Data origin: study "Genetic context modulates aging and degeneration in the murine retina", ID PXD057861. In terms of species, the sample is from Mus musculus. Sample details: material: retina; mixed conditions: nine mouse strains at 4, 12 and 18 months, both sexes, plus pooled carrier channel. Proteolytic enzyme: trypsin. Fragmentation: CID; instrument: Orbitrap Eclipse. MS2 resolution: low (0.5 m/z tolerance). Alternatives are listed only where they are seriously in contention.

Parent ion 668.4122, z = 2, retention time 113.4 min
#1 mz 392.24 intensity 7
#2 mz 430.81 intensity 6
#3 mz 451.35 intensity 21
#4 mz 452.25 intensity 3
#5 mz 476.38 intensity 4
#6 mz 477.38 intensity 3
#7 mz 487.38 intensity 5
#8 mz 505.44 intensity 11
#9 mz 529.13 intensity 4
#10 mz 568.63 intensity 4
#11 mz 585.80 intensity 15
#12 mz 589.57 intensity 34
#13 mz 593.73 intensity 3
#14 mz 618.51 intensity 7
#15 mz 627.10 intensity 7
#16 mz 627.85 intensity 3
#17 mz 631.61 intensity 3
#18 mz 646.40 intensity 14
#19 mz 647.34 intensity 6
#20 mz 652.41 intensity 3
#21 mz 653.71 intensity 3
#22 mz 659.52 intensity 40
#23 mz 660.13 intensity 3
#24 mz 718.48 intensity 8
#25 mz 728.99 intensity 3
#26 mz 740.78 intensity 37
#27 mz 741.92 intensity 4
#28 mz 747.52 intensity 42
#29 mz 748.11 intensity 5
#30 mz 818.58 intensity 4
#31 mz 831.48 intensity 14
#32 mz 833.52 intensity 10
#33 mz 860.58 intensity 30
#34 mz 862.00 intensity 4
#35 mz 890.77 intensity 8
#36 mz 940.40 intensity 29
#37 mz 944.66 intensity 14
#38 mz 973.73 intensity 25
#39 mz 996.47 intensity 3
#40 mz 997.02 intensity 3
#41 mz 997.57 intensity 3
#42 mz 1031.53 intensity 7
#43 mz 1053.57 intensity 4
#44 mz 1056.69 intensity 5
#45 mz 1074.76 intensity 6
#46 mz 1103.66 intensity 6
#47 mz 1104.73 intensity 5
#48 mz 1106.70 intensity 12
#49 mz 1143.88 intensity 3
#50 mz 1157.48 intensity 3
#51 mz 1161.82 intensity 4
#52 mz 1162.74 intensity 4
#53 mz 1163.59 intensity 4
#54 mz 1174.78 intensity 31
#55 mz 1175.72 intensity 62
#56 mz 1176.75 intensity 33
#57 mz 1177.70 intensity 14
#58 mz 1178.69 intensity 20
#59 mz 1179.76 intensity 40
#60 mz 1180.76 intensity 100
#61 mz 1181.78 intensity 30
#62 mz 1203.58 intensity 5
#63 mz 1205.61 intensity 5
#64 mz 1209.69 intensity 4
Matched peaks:
- 392.24: b(1)
- 476.38: y(4)
- 487.38: b(2)-H2O
- 505.44: b(2)
- 589.57: y(5)
- 618.51: b(3)
- 659.52: p-H2O++
- 718.48: y(6)
- 747.52: b(4)
- 831.48: y(7)
- 860.58: b(5)
- 944.66: y(8)
- 973.73: b(6)
- 1056.69: b(7)-H2O
- 1074.76: b(7)
- 1161.82: b(8)
Putative peptide: (tmtpro)-SILELITSR
Match confidence: near certain, 99%
PTMs: a TMTpro tag on the N-terminus | Chemical formula: C53[13C]7H107N13[15N]2O18 | Theoretical neutral mass: 1334.8094 Da | Error: +0.3 ppm | Matched intensity: 30% | Cleavages seen: 8 of 8 | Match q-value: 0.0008 | Measured neutral mass: 1334.810 Da | Peptide ends: one end was not made by the enzyme